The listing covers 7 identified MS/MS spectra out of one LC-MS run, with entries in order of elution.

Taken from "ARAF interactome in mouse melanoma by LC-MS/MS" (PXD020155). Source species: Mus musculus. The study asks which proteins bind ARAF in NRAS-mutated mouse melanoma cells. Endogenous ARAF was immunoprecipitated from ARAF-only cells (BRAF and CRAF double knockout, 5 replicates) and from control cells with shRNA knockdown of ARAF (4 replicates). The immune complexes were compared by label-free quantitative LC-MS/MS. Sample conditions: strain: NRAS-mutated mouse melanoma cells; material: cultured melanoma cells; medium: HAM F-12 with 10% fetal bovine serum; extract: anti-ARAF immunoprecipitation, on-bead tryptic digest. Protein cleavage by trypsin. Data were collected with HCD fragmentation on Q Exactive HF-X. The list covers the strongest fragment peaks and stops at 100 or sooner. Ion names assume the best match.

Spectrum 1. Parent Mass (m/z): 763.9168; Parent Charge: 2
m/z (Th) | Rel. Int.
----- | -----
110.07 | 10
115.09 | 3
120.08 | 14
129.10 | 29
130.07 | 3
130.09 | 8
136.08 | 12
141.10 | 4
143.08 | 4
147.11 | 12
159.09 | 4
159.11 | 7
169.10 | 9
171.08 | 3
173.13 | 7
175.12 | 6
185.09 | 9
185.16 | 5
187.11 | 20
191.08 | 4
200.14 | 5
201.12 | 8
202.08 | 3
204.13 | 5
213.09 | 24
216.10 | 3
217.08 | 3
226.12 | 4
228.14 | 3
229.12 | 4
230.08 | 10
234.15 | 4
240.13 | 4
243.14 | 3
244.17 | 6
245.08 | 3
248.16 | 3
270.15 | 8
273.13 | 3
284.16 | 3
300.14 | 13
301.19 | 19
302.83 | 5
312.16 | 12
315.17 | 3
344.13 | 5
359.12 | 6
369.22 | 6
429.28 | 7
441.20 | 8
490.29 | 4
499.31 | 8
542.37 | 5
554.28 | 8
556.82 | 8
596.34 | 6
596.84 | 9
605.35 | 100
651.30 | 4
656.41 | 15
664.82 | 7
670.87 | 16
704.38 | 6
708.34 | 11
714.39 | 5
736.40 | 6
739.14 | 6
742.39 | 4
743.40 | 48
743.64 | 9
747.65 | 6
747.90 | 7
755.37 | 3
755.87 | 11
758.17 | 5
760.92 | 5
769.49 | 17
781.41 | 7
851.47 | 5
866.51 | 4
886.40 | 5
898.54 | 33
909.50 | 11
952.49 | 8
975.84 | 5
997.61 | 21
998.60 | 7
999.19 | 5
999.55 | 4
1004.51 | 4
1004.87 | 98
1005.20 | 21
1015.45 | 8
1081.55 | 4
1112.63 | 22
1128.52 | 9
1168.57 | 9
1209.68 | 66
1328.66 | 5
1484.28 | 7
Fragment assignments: y1-H2O (129.10), y1-NH3 (130.09), y1 (147.11), a2 (159.11), b2-H2O (169.10), internal-PD-CO (185.09), b2 (187.11), internal-LN-CO (200.14), internal-VE-CO (201.12), internal-PD (213.09), internal-LN (228.14), internal-VE (229.12), internal-EL (243.14), y2 (244.17), y3-NH3 (284.16), b3-H2O (300.14), y3 (301.19), internal-PDV (312.16), internal-MPD (344.13), y4 (429.28), internal-PDVE (441.20), y9²⁺ (499.31), y5 (542.37), internal-PDVEL (554.28), y10²⁺ (556.82), y11-H2O²⁺ (596.34), y11-NH3²⁺ (596.84), y11²⁺ (605.35), y6 (656.41), y12²⁺ (670.87), y13²⁺ (714.39), y7 (769.49), y8 (898.54), y9 (997.61), y10 (1112.63), y11 (1209.68)
Peptide: VSMPDVELNLKGPK, high

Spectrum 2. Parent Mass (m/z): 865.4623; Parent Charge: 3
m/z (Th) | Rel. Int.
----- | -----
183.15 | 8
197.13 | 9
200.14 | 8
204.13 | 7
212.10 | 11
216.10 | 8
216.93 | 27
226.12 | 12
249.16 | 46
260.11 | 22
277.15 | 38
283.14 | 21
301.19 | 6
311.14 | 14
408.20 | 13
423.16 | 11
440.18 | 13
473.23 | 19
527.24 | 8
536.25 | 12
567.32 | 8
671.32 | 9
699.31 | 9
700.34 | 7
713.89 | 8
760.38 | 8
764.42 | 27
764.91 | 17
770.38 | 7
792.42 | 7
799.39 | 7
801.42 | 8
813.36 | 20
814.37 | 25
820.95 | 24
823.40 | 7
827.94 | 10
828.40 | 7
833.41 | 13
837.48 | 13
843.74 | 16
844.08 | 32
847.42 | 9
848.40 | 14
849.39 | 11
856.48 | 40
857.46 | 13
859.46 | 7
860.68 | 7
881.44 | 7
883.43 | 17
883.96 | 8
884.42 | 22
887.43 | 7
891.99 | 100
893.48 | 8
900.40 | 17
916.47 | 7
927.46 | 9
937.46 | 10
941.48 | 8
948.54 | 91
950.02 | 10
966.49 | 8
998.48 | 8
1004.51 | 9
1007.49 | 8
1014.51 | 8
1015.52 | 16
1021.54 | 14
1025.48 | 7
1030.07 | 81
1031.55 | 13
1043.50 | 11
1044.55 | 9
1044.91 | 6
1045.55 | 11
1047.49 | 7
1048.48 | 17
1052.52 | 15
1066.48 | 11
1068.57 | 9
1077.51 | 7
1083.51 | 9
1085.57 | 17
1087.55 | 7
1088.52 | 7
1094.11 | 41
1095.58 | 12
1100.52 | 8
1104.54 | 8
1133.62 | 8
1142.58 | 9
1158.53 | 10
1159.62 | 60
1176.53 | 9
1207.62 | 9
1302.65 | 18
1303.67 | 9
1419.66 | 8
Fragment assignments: internal-NP (212.10), internal-TN (216.10), a2 (249.16), internal-MQ (260.11), b2 (277.15), b3 (408.20), b4 (536.25), a5 (671.32), b5 (699.31), y12²⁺ (713.89), y13²⁺ (764.42), y14²⁺ (820.95), y15²⁺ (856.48), parent-H2O³⁺ (859.46), b7 (883.43), y16²⁺ (891.99), b8-NH3 (937.46), y17²⁺ (948.54), y18-NH3²⁺ (1021.54), y18²⁺ (1030.07), y19-NH3²⁺ (1085.57), y19²⁺ (1094.11), y20²⁺ (1159.62)
Peptide: YIMQYIAAITNPSQRAEIERVK, fairly high

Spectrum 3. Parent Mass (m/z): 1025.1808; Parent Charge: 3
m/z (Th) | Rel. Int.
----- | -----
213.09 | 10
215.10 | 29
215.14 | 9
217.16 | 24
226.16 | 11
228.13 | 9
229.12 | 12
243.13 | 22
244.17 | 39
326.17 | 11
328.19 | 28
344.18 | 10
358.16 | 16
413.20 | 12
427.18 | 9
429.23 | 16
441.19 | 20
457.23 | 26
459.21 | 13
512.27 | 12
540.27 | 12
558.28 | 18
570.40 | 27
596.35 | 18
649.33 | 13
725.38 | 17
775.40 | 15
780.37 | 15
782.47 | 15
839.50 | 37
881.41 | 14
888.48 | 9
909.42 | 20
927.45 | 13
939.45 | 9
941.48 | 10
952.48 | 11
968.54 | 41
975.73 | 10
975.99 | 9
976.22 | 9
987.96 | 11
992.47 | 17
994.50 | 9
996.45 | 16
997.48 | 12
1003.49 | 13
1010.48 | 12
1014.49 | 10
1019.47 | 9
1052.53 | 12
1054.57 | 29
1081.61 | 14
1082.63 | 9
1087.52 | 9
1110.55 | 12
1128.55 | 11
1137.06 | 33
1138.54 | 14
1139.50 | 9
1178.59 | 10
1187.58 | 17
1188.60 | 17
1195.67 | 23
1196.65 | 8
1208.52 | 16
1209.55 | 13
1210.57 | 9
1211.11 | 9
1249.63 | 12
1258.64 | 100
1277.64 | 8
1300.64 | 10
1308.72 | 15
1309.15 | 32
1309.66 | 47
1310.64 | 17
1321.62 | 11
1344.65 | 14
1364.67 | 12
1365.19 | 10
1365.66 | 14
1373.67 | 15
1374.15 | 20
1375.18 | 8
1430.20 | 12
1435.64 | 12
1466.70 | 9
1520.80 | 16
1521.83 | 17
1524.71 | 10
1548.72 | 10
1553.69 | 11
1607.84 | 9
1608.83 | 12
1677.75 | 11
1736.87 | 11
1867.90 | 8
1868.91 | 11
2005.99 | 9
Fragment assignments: b2 (215.10), y2-H2O (226.16), y2 (244.17), internal-PDI (326.17), b3 (328.19), internal-LET (344.18), internal-DLE (358.16), internal-PSLD (413.20), a4 (429.23), b4 (457.23), internal-DLET (459.21), internal-PSLDV (512.27), b5-H2O (540.27), b5 (558.28), y5 (570.40), internal-PSLDVH (649.33), y7 (782.47), y8 (839.50), y9 (968.54), b18-H2O²⁺ (987.96), y18-NH3²⁺ (994.50), y19²⁺ (1052.53), y10 (1081.61), b11-H2O (1188.60), y11 (1195.67), y23-H2O²⁺ (1249.63), y23²⁺ (1258.64), y24-NH3²⁺ (1300.64), y24²⁺ (1309.15), y25-H2O²⁺ (1364.67), y25-NH3²⁺ (1365.19), y25²⁺ (1373.67), b13 (1466.70), y14 (1520.80), b14 (1553.69), y15 (1607.84), y15 13C (1608.83), y16 (1736.87)
Peptide: VDLETPSLDVHMESPDINIEGPDVKVPK, high

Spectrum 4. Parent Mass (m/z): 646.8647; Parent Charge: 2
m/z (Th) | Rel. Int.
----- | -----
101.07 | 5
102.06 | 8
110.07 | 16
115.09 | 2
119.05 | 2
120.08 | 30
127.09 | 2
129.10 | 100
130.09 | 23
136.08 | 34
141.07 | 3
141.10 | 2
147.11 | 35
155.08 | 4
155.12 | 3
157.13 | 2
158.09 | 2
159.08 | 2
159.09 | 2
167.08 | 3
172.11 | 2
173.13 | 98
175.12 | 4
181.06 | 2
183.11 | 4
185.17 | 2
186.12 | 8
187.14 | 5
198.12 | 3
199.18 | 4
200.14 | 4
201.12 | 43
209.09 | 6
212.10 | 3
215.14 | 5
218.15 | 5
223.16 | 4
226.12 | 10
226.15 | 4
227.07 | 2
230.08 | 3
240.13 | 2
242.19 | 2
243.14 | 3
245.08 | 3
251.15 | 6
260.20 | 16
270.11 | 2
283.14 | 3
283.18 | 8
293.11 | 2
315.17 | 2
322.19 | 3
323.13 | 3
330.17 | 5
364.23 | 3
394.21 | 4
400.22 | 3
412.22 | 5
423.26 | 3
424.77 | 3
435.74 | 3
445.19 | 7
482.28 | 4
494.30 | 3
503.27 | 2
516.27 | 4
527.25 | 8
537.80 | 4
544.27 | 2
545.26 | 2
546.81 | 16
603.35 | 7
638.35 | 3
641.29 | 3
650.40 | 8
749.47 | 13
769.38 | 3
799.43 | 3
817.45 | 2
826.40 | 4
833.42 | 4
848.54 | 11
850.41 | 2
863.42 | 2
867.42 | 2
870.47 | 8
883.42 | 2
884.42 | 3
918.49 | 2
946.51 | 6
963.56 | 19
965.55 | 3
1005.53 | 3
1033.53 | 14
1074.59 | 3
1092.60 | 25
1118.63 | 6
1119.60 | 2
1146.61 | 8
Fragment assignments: immonium E (102.06), y1-H2O (129.10), y1-NH3 (130.09), immonium Y (136.08), y1 (147.11), a2 (173.13), b2-H2O (183.11), b2 (201.12), internal-ED-H2O (227.07), y2-H2O (242.19), internal-ED (245.08), y2 (260.20), b3 (330.17), b7²⁺ (400.22), y3 (423.26), y7²⁺ (424.77), b8²⁺ (435.74), b4 (445.19), y8²⁺ (482.28), y4 (494.30), a5 (516.27), y9-H2O²⁺ (537.80), b5 (544.27), y9²⁺ (546.81), y10²⁺ (603.35), parent-NH3²⁺ (638.35), y5 (650.40), y6 (749.47), b7 (799.43), y7 (848.54), b8 (870.47), y8 (963.56), b9 (1033.53), y9-H2O (1074.59), y9 (1092.60), b10 (1146.61)
Peptide: SLEDVVRAYLK, high

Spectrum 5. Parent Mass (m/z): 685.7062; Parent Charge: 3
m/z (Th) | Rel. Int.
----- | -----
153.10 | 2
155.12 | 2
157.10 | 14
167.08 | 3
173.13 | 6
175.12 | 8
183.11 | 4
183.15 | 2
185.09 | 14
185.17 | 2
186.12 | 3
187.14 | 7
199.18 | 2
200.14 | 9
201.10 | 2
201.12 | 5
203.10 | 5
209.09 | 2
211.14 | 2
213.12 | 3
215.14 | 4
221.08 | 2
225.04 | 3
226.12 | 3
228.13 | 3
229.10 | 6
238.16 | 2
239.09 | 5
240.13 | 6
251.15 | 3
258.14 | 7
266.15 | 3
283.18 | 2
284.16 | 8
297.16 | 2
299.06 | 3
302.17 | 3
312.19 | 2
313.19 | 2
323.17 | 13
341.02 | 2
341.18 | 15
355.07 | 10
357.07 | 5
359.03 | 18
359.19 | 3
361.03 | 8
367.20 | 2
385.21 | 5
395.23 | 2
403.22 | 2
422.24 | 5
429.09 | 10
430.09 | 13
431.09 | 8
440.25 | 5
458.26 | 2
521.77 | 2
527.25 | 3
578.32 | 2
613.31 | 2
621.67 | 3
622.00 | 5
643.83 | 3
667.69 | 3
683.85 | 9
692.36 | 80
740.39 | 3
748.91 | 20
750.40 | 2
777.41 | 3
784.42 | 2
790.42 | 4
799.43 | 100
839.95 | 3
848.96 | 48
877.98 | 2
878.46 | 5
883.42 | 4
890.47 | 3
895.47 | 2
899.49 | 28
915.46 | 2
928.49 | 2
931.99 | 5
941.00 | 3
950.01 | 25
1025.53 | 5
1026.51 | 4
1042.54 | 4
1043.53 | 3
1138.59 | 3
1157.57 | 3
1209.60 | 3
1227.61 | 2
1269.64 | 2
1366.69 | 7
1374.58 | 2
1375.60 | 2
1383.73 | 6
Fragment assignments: b2 (157.10), internal-VT-CO (173.13), y1 (175.12), internal-VT-H2O (183.11), internal-LP-CO (183.15), internal-TT-H2O (185.09), internal-TL-CO (187.14), internal-PM-CO (201.10), internal-VT (201.12), internal-TT (203.10), internal-LP (211.14), internal-TL (215.14), internal-PM (229.10), b3-H2O (240.13), b3 (258.14), internal-VTT-H2O (284.16), internal-VTT (302.17), internal-TLP (312.19), b4-H2O (341.18), b4 (359.19), internal-TTVT (403.22), b5-H2O (440.25), b5 (458.26), y8²⁺ (521.77), y9²⁺ (578.32), y10²⁺ (643.83), y11-NH3²⁺ (683.85), y11²⁺ (692.36), y12-NH3²⁺ (740.39), y12²⁺ (748.91), y13-H2O²⁺ (790.42), y13²⁺ (799.43), y14-H2O²⁺ (839.95), y14²⁺ (848.96), y7-NH3 (878.46), y15-H2O²⁺ (890.47), y7 (895.47), y15²⁺ (899.49), b17-H2O²⁺ (931.99), b17²⁺ (941.00), y16²⁺ (950.01), y8-NH3 (1025.53), y8 (1042.54), y9-NH3 (1138.59), y10-NH3 (1269.64), y11-NH3 (1366.69), y11 (1383.73)
Peptide: GVTTVTLPMIFNSSYLRR, high

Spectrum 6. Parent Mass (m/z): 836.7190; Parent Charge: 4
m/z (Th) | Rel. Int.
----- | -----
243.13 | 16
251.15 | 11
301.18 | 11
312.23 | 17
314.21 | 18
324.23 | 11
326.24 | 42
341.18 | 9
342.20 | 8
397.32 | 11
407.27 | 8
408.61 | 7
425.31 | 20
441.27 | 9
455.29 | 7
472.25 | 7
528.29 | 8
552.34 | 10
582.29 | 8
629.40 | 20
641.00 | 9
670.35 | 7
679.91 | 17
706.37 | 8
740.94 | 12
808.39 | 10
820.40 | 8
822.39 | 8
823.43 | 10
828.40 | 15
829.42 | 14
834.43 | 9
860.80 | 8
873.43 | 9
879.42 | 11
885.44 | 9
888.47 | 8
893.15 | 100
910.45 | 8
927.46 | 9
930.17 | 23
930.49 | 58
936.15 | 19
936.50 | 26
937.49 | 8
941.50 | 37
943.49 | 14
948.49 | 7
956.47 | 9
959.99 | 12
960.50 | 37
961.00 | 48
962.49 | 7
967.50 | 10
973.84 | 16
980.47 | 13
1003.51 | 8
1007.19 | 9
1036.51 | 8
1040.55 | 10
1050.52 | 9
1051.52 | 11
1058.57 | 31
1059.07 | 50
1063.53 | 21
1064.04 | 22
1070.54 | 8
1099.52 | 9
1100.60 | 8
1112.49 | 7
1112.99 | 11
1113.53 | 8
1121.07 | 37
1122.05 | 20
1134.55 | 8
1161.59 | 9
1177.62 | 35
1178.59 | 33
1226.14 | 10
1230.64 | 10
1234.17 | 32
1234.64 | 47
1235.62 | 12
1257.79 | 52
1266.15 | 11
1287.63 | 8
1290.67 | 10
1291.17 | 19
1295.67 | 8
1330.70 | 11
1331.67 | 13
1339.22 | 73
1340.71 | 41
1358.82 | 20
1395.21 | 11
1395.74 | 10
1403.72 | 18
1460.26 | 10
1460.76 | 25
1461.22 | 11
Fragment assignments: internal-LVV (312.23), y3-NH3 (314.21), internal-PLL (324.23), b3 (326.24), internal-VIE (342.20), a4 (397.32), b4 (425.31), internal-VVIE (441.27), internal-PLLID (552.34), y22³⁺ (860.80), y23³⁺ (893.15), y24³⁺ (936.15), y16²⁺ (941.50), y25³⁺ (973.84), y18²⁺ (1063.53), y19²⁺ (1121.07), y20²⁺ (1177.62), y21²⁺ (1234.17), y22²⁺ (1290.67), y22²⁺ 13C (1291.17), y23-NH3²⁺ (1330.70), y23²⁺ (1339.22), y24-NH3²⁺ (1395.21), y24²⁺ (1403.72), y25²⁺ (1460.26), y25²⁺ 13C (1460.76)
Peptide: ILVVIEPLLIDEDYYARVEGREIISNLAK, fairly high

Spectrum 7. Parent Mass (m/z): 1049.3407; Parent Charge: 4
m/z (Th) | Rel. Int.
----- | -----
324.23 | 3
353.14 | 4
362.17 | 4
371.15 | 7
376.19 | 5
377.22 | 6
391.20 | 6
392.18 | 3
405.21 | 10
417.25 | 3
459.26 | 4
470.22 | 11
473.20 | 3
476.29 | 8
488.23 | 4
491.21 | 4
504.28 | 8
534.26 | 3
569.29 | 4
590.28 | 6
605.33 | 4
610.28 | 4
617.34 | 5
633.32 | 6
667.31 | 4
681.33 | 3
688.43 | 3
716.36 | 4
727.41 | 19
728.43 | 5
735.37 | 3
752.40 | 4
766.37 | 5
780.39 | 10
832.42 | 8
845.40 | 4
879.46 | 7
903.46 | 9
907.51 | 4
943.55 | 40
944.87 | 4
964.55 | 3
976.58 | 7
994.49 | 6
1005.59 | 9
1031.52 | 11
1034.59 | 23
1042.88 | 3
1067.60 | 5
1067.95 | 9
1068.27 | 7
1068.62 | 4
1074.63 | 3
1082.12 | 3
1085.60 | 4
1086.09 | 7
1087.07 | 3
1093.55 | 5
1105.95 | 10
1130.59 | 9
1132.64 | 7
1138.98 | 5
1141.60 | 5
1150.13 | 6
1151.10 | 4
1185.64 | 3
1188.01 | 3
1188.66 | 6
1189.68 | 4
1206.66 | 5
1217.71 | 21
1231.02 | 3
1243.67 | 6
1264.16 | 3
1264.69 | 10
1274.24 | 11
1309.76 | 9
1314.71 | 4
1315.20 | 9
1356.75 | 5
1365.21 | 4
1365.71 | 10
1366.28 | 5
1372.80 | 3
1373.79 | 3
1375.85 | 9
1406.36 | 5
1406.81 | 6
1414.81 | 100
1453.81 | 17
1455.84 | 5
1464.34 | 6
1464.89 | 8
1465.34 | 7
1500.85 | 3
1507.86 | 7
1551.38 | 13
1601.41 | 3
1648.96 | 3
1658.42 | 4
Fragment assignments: internal-PII (324.23), internal-FVD (362.17), internal-VEF (376.19), internal-YVE (392.18), b4 (405.21), y3 (417.25), a5 (476.29), internal-EFVD (491.21), b5 (504.28), a6 (605.33), y5 (617.34), b6 (633.32), y13²⁺ (727.41), a7 (752.40), b7 (780.39), y7 (832.42), b8 (879.46), y8 (903.46), y27³⁺ (943.55), y28³⁺ (976.58), b9 (994.49), y29³⁺ (1005.59), y9 (1031.52), y30³⁺ (1034.59), y31³⁺ (1067.60), y20²⁺ (1082.12), b10 (1093.55), y32³⁺ (1105.95), y10 (1130.59), y21²⁺ (1132.64), y33³⁺ (1138.98), y34³⁺ (1188.01), y23²⁺ (1217.71), y35³⁺ (1231.02), y11 (1243.67), y24²⁺ (1274.24), y25²⁺ (1309.76), y12 (1356.75), y26²⁺ (1366.28), y27²⁺ (1414.81), y13 (1453.81), y28-NH3²⁺ (1455.84), y28²⁺ (1464.34), y29²⁺ (1507.86), y30²⁺ (1551.38), y32²⁺ (1658.42)
Peptide: GIAYVEFVDVSSVPLAIGLTGQRVLGVPIIVQASQAEKNR, high